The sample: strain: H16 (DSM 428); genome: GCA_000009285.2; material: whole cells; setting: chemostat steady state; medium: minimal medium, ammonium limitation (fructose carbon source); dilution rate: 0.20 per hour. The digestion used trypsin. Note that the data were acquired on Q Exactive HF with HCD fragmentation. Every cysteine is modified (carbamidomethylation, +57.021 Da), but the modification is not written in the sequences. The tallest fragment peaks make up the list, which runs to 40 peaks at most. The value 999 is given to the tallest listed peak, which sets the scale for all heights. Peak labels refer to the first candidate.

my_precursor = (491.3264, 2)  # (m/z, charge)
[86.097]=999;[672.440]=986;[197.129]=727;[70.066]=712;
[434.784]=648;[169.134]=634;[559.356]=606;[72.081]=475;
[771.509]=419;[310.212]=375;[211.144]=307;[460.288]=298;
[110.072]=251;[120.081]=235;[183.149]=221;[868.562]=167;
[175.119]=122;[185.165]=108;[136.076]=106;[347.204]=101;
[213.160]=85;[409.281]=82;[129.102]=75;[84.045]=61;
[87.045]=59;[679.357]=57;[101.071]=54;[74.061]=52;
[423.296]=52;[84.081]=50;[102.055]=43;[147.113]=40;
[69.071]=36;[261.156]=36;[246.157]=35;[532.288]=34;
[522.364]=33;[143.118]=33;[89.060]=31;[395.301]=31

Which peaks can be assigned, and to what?
y1 = 175.119, y2 = 246.157, y3 = 347.204, y4 = 460.288, y5 = 559.356, y6 = 672.440, y7 = 771.509, y8 = 868.562, y8^2 = 434.784, b2 = 211.144, b3 = 310.212, b4 = 423.296, b5 = 522.364, a2 = 183.149, a4 = 395.301, PV-CO internal = 169.134, VI-CO internal = 185.165, PV internal = 197.129, VI internal = 213.160, PVIV internal = 409.281, imm P = 70.066, imm V = 72.081, imm T = 74.061, imm L/I = 86.097

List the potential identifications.
IPVIVLTAR, probability 0.99

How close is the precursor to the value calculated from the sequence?
From the calculated m/z, 491.3264, an error of 0.0 ppm follows.

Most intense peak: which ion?
Assignment for m/z 86.097: imm L/I, i.e. the immonium ion of leucine or isoleucine.